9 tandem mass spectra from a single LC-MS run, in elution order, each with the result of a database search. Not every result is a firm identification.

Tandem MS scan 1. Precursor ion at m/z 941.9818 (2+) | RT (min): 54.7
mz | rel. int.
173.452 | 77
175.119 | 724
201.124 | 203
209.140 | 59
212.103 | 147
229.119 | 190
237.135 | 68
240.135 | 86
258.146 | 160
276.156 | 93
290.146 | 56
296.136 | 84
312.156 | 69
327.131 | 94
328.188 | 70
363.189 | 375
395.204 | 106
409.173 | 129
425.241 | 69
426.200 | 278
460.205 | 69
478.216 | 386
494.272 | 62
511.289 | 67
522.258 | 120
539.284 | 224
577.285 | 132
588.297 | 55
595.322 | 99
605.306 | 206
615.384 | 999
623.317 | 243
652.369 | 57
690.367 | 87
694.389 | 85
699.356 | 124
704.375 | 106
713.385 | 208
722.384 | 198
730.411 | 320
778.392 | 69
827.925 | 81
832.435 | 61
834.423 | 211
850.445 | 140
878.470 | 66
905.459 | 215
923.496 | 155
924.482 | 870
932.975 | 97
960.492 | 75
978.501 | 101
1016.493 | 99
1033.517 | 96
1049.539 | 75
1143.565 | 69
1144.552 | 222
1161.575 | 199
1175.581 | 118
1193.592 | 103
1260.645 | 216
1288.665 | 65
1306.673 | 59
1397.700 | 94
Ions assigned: 276.156 (y2) | 363.189 (y3) | 478.216 (y4) | 577.285 (y5) | 690.367 (y6) | 834.423 (y8) | 905.459 (y9) | 1033.517 (y10) | 1161.575 (y11) | 1260.645 (y12) | 1397.700 (y13) | 699.356 (y13^2) | 778.392 (y15^2) | 827.925 (y16^2) | 229.119 (b2) | 328.188 (b3) | 623.317 (b6) | 722.384 (b7) | 850.445 (b8) | 978.501 (b9) | 1049.539 (b10) | 1193.592 (b12) | 1306.673 (b13) | 258.146 (y2-H2O) | 460.205 (y4-H2O) | 1016.493 (y10-NH3) | 1143.565 (y11-H2O) | 1144.552 (y11-NH3) | 605.306 (b6-H2O) | 704.375 (b7-H2O) | 832.435 (b8-H2O) | 960.492 (b9-H2O) | 1175.581 (b12-H2O) | 588.297 (b12-H2O^2) | 1288.665 (b13-H2O) | 201.124 (a2) | 595.322 (a6) | 694.389 (a7) | 932.975 (prec-H2O^2) | 209.140 (internal HV-CO) | 237.135 (internal HV) | 296.136 (internal GTH) | 395.204 (internal VGTH)
Call: EVVGTHVQQAGSLVDSEK (prob. 99%)
Cleavages seen: 13 of 17 | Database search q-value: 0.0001 | Measured neutral mass: 1881.949 Da

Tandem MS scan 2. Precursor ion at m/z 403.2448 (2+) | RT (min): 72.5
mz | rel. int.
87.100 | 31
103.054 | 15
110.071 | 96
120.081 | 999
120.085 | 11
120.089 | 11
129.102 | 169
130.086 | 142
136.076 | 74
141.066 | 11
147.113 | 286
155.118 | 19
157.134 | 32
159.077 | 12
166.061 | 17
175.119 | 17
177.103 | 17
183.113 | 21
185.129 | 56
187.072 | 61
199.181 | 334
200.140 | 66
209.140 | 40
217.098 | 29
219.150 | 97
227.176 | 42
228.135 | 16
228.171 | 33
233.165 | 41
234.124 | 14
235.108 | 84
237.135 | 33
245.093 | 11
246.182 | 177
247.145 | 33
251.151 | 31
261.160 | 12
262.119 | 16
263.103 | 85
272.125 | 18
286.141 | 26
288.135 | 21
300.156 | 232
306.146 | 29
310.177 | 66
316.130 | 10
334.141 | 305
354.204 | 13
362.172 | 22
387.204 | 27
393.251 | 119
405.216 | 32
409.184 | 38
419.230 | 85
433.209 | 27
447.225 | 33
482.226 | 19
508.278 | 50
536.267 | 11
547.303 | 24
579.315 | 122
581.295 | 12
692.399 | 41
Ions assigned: 147.113 (y1) | 246.182 (y2) | 393.251 (y3) | 508.278 (y4) | 579.315 (y5) | 692.399 (y6) | 227.176 (b2) | 129.102 (y1-H2O) | 130.086 (y1-NH3) | 228.171 (y2-H2O) | 199.181 (a2) | 157.134 (internal LA-CO) | 159.077 (internal AD-CO) | 185.129 (internal LA) | 187.072 (internal AD) | 219.150 (internal FV-CO) | 235.108 (internal DF-CO) | 247.145 (internal FV) | 263.103 (internal DF) | 300.156 (internal LAD) | 334.141 (internal ADF) | 362.172 (internal DFV) | 433.209 (internal ADFV) | 447.225 (internal LADF) | 120.081 (imm(F))
Call: LLADFVK (prob. 99%)
Cleavages seen: 6 of 6 | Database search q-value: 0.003 | Measured neutral mass: 804.475 Da

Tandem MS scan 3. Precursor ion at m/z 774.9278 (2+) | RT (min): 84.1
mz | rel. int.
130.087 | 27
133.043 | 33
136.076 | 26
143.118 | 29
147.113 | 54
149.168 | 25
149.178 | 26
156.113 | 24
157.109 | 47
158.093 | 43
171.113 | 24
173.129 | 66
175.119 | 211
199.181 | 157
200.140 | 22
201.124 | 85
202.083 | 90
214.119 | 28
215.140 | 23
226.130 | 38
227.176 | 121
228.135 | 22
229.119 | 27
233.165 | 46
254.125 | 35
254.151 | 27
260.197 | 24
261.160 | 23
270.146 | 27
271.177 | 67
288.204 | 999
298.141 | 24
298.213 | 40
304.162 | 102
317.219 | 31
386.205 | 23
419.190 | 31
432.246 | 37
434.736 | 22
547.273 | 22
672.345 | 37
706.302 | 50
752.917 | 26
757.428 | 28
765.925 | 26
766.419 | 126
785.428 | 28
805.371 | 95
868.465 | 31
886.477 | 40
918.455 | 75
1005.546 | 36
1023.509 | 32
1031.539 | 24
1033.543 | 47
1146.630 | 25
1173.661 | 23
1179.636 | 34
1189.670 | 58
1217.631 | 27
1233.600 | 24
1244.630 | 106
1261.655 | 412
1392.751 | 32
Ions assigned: 175.119 (y1) | 288.204 (y2) | 1179.636 (y10) | 1392.751 (y12) | 672.345 (b6) | 785.428 (b7) | 886.477 (b8) | 1033.543 (b9) | 1146.630 (b10) | 1261.655 (b11) | 157.109 (y1-H2O) | 158.093 (y1-NH3) | 271.177 (y2-NH3) | 386.205 (y3-NH3) | 254.125 (b2-NH3) | 868.465 (b8-H2O) | 434.736 (b8-H2O^2) | 1244.630 (b11-NH3) | 757.428 (a7) | 1005.546 (a9) | 765.925 (prec-H2O^2) | 766.419 (prec-NH3^2) | 200.140 (internal NL-CO) | 201.124 (internal ID-CO) | 214.119 (internal NV) | 215.140 (internal LT) | 228.135 (internal NL) | 229.119 (internal ID) | 233.165 (internal FI-CO) | 261.160 (internal FI)
Call: RNVSTNLTFIDLR (prob. 99%)
Cleavages seen: 9 of 12 | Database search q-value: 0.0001 | Measured neutral mass: 1547.841 Da

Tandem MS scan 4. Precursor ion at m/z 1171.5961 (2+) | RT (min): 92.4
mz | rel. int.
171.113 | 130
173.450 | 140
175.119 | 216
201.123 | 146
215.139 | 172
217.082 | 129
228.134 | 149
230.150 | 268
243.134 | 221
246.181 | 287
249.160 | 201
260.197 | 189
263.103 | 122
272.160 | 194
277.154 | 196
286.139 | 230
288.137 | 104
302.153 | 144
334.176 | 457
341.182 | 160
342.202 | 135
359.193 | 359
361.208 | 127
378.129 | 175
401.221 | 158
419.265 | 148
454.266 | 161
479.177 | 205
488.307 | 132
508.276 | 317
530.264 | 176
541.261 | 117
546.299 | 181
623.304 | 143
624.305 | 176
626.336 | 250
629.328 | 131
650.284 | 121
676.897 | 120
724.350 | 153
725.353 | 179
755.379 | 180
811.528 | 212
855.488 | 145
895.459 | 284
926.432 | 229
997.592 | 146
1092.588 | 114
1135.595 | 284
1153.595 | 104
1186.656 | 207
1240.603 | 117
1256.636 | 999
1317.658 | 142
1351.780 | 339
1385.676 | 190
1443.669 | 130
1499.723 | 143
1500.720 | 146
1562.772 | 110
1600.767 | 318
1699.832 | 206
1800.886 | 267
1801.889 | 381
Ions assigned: 175.119 (y1) | 626.336 (y6) | 755.379 (y7) | 1256.636 (y12) | 1385.676 (y13) | 1499.723 (y14) | 1600.767 (y15) | 1699.832 (y16) | 243.134 (b2) | 342.202 (b3) | 530.264 (b5) | 215.139 (a2) | 286.139 (internal EVG) | 288.137 (internal VGM) | 302.153 (internal GMI) | 401.221 (internal VGMI) | 1500.720 (y14 iso1)
Call: LEVGMIVTNEPGAYIEGSHGIR (prob. 99%)
Cleavages seen: 11 of 21 | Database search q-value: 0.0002 | Measured neutral mass: 2341.178 Da

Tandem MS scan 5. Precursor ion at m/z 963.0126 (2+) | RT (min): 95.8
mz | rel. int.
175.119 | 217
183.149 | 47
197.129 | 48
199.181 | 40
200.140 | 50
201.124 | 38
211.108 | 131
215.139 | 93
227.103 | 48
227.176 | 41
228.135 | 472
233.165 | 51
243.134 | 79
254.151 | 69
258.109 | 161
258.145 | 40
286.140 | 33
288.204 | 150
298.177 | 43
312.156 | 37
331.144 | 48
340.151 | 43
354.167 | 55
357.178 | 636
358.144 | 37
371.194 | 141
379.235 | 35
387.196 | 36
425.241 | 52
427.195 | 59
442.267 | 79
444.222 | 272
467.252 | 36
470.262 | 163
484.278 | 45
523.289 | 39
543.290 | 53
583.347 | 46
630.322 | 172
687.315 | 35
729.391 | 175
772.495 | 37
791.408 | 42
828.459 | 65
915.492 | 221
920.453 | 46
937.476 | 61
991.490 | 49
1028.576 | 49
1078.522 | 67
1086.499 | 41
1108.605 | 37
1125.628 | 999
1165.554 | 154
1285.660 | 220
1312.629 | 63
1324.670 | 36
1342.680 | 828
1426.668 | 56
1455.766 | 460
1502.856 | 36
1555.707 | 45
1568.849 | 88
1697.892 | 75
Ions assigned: 175.119 (y1) | 387.196 (y3) | 444.222 (y4) | 543.290 (y5) | 630.322 (y6) | 729.391 (y7) | 828.459 (y8) | 915.492 (y9) | 1028.576 (y10) | 1125.628 (y11) | 1285.660 (y12) | 1342.680 (y13) | 1455.766 (y14) | 1568.849 (y15) | 1697.892 (y16) | 228.135 (b2) | 357.178 (b3) | 470.262 (b4) | 583.347 (b5) | 427.195 (y4-NH3) | 1108.605 (y11-NH3) | 1324.670 (y13-H2O) | 211.108 (b2-NH3) | 340.151 (b3-NH3) | 200.140 (a2) | 442.267 (a4) | 199.181 (internal IL-CO) | 201.124 (internal IS) | 215.139 (internal EI-CO) | 227.176 (internal IL) | 243.134 (internal EI) | 254.151 (internal VGP) | 258.109 (internal QE) | 298.177 (internal PIS) | 331.144 (internal LGC(+57.02)) | 371.194 (internal QEI) | 484.278 (internal QEIL)
Call: VQEILGC(+57.02)PISVVSVGPDR (prob. 99%)
Cleavages seen: 15 of 17 | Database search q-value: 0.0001 | Measured neutral mass: 1924.011 Da

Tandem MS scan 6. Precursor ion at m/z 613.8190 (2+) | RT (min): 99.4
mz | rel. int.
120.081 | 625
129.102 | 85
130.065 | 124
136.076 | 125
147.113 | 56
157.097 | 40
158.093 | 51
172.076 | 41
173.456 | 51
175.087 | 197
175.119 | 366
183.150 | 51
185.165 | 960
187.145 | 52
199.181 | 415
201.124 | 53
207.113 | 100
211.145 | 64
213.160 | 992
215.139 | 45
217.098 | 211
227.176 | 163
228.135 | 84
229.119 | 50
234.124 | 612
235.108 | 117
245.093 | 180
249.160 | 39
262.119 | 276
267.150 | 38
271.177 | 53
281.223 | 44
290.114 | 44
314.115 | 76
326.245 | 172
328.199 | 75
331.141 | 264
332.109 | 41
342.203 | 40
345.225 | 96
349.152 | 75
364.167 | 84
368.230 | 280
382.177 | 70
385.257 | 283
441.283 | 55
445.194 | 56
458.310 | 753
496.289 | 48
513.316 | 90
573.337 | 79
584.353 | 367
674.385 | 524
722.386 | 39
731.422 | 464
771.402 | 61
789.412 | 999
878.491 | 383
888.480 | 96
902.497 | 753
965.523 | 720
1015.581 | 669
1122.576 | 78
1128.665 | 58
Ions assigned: 175.119 (y1) | 385.257 (y3) | 513.316 (y4) | 584.353 (y5) | 731.422 (y6) | 878.491 (y7) | 965.523 (y8) | 262.119 (b2) | 349.152 (b3) | 158.093 (y1-NH3) | 271.177 (y2-NH3) | 368.230 (y3-NH3) | 496.289 (y4-NH3) | 245.093 (b2-NH3) | 331.141 (b3-H2O) | 234.124 (a2) | 364.167 (internal FSF-H2O) | 382.177 (internal FSF) | 120.081 (imm(F))
Call: NFSFFAQPLR (prob. 99%)
Cleavages seen: 7 of 9 | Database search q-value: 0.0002 | Measured neutral mass: 1225.623 Da

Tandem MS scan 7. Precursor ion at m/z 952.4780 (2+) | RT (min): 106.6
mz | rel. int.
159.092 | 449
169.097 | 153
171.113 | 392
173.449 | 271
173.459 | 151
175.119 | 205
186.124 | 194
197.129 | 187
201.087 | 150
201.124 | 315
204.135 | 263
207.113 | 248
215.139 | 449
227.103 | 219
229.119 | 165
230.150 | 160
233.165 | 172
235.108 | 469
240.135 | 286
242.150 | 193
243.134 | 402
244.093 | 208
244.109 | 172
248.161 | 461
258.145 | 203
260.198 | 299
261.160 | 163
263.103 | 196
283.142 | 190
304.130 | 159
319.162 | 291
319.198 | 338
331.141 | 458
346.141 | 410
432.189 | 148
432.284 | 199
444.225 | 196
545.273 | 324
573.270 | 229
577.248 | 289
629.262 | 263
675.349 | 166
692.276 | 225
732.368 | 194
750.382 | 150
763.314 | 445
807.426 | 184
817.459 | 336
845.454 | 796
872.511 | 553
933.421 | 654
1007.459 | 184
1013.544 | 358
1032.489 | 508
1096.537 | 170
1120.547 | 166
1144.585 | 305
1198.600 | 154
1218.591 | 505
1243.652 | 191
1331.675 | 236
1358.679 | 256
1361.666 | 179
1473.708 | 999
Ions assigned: 175.119 (y1) | 1007.459 (y9) | 1120.547 (y10)
Call: TNNLDLLITESAGLC(+57.02)NR (prob. 60%) / VAADGKYDYIFEAEALK as its M+1 isotope (prob. 15%) / anything else (prob. 25%)
Measured neutral mass: 1902.941 Da
Probably mixed in: REIFEGLPAMVDDIATK [z=2] - 248.161 (y2) | 319.198 (y3) | 432.284 (y4) | 675.349 (b5) | 732.368 (b6) | 845.454 (b7) | 1013.544 (b9) | 1144.585 (b10) | 1243.652 (b11) | 1358.679 (b12) | 1473.708 (b13)

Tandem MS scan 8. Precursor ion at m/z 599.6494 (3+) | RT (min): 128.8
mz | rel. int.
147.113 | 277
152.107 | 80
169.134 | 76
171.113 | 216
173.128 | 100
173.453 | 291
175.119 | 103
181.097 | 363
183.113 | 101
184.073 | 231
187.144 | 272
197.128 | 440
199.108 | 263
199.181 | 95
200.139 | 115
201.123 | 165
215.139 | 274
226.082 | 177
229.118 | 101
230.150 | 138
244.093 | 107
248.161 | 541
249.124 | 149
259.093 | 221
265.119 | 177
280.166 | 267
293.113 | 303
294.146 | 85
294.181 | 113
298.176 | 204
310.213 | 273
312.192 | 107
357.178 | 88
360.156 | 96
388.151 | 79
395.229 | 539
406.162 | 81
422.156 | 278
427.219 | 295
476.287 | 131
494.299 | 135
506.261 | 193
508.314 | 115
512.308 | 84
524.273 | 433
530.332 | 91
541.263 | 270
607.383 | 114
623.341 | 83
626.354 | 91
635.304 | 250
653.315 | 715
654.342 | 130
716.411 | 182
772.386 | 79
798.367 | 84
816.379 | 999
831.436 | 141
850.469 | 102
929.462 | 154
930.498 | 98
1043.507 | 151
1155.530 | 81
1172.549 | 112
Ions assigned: 147.113 (y1) | 248.161 (y2) | 395.229 (y3) | 524.273 (y4) | 653.315 (y5) | 816.379 (y6) | 929.462 (y7) | 1043.507 (y8) | 1172.549 (y9) | 215.139 (b2) | 230.150 (y2-H2O) | 506.261 (y4-H2O) | 635.304 (y5-H2O) | 798.367 (y6-H2O) | 1155.530 (y9-NH3) | 197.128 (b2-H2O) | 310.213 (b3-H2O) | 508.314 (b5-H2O) | 607.383 (b6-H2O) | 850.469 (b8-H2O) | 187.144 (a2) | 171.113 (internal PT-CO) | 173.128 (internal TV-CO) | 181.097 (internal PT-H2O) | 183.113 (internal TV-H2O) | 199.108 (internal PT) | 201.123 (internal TV) | 226.082 (internal EN-H2O) | 229.118 (internal VE) | 244.093 (internal EN) | 249.124 (internal FT) | 259.093 (internal EE) | 265.119 (internal YE-CO) | 280.166 (internal PTV-H2O) | 293.113 (internal YE) | 294.181 (internal TLP-H2O) | 298.176 (internal PTV) | 312.192 (internal TLP) | 357.178 (internal ENL) | 388.151 (internal EEF-H2O) | 406.162 (internal EEF) | 422.156 (internal YEE) | 427.219 (internal PTVE) | 541.263 (internal PTVEN) | 654.342 (internal PTVENL)
Call: LTLPTVENLYEEFTK (prob. 99%)
Cleavages seen: 10 of 14 | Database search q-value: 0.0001 | Measured neutral mass: 1795.926 Da

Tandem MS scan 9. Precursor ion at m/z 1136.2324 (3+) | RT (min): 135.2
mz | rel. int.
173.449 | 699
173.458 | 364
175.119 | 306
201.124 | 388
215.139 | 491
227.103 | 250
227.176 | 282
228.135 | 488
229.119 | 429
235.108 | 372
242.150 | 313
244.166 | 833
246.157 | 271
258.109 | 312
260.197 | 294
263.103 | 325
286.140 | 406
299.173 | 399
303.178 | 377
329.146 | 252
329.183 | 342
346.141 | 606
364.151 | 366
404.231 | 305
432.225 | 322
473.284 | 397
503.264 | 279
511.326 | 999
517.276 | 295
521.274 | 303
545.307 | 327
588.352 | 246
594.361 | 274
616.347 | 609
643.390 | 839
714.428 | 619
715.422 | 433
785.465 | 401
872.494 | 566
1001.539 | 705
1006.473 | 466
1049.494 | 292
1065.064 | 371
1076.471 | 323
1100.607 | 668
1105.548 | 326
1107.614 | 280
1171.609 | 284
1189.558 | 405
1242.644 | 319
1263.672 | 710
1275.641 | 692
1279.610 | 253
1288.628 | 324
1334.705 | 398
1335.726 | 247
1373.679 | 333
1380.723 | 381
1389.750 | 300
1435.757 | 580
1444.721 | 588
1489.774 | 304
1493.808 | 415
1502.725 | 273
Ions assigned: 175.119 (y1) | 246.157 (y2) | 303.178 (y3) | 473.284 (y5) | 643.390 (y7) | 714.428 (y8) | 785.465 (y9) | 872.494 (y10) | 1001.539 (y11) | 1100.607 (y12) | 1263.672 (y13) | 1334.705 (y14) | 1435.757 (y15) | 1049.494 (b10-H2O) | 228.135 (internal VAG) | 242.150 (internal AGI) | 258.109 (internal DAA) | 299.173 (internal VAGA) | 329.183 (internal GASI)
Call: MLYTDAASTIMGASIGTSTVTAYVESAAGIVAGAR (prob. 80%) / MLYTDAASTIMGASLGTSTVTAYVESAAGIVAGAR (prob. 10%)
Measured neutral mass: 3405.675 Da

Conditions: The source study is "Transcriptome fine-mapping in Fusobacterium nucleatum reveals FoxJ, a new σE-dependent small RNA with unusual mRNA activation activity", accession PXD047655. The sample was obtained from Fusobacterium nucleatum subsp. nucleatum ATCC 23726. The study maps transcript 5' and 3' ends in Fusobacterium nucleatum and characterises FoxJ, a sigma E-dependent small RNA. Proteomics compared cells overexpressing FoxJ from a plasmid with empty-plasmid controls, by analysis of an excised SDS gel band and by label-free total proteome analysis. Sample details: strain: ATCC 23726; material: cells; genome: NZ_CP028109.1. The digestion used trypsin. Instrument used: Orbitrap Fusion. Fragmentation used: HCD.